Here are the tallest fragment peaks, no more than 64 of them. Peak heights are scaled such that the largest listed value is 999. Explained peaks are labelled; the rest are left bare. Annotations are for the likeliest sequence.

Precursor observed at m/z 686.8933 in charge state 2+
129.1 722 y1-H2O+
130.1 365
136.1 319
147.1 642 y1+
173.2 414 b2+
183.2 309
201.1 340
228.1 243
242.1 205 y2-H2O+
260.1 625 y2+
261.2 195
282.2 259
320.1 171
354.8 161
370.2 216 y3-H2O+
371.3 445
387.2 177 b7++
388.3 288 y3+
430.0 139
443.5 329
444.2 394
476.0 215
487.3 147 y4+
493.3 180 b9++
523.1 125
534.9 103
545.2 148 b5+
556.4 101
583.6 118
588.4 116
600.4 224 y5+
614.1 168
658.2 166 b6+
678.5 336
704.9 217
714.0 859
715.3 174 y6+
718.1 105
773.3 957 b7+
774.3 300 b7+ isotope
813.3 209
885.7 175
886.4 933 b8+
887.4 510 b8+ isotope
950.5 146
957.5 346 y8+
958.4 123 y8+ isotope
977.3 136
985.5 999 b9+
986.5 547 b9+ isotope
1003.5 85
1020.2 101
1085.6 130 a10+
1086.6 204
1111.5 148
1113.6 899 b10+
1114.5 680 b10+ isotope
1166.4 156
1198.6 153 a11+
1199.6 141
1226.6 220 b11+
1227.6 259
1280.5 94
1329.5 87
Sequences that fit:
1. ATRSEIDLVQIK (0.99)
Modified residues: none; Precursor mass error: -0.1 ppm; Matched intensity: 58%; Cleavages seen: 9 of 11; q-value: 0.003; Source protein: Annexin (anxa7.S, A0AA97PYN2); Residues: 484-495; Taxon: Xenopus laevis

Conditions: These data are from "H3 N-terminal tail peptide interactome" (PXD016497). The sample material stems from Xenopus laevis. Sample conditions: material: egg extract; extract: biotinylated H3.3 N-terminal tail peptide pull-down, streptavidin beads. The protease here was trypsin. Acquisition: HCD on Orbitrap Fusion. Fragment masses are of low resolution, good to about 0.5 m/z.